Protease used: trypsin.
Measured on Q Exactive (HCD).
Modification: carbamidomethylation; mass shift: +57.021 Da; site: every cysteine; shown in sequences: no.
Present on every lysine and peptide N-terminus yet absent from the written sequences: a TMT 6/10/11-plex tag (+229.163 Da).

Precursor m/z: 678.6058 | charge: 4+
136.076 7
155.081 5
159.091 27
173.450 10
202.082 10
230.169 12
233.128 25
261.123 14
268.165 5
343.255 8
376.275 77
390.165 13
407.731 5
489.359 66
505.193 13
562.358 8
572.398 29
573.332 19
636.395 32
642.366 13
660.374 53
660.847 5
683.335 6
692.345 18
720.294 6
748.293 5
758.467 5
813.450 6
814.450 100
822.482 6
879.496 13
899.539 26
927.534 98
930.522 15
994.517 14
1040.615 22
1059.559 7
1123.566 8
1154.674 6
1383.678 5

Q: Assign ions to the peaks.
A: y1 at 376.275, y2 at 489.359, y3 at 636.395, y4 at 822.482, y5 at 879.496, y6 at 994.517, y7 at 1123.566, y9 at 1383.678, y9 2+ at 692.345, b1 at 343.255, b4 at 660.374, b6 at 814.450, b7 at 927.534, b8 at 1040.615, b9 at 1154.674, y3-CH4SO at 572.398, y6-CH4SO at 930.522, y9-H2O 2+ at 683.335, b4-H2O at 642.366, a7 at 899.539, int PG at 155.081, int NS at 202.082, int PY-CO at 233.128, int PY at 261.123, int PGL at 268.165, int PYE at 390.165, int PYED at 505.193, int PYEDGW at 748.293, imm Y at 136.076, imm W at 159.091, whole tag at 230.169

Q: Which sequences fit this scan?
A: LTESPGLINSSPYEDGWM(+15.99)IK
P(correct): 99%